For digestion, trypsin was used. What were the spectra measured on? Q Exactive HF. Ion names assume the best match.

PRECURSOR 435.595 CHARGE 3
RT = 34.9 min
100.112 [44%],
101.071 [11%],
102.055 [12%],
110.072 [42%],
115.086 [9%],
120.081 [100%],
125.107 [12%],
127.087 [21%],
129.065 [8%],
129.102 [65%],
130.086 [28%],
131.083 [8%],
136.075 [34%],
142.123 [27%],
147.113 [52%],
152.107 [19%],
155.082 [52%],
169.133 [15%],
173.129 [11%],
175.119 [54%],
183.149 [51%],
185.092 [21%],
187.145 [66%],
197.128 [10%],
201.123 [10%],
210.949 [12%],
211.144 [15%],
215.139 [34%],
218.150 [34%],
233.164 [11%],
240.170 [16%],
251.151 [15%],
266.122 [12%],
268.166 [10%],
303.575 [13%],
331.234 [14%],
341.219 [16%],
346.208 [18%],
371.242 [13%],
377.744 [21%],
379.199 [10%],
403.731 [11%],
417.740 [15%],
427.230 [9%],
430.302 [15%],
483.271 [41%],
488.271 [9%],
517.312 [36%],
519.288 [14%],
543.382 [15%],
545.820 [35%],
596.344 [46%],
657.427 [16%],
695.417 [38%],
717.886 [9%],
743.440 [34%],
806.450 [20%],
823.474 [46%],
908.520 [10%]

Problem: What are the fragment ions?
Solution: y1 147.11, y2 218.15, y3 346.21, y4 483.27, y5 596.34, y6 695.42, y7 823.47, y9^2 517.31, y10^2 545.82, b2 215.14, y1-H2O 129.10, y1-NH3 130.09, y2-NH3 201.12, y7-NH3 806.45, y7-NH3^2 403.73, b2-H2O 197.13, a2 187.15, GPI internal 268.17, IQV internal 341.22, Q immonium 101.07, H immonium 110.07

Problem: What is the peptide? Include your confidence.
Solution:
1) LTGPIQVIHQAK (very high)

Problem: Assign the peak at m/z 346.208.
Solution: At m/z 346.208: y3, corresponding to the last 3 residues (QAK), charge 1+.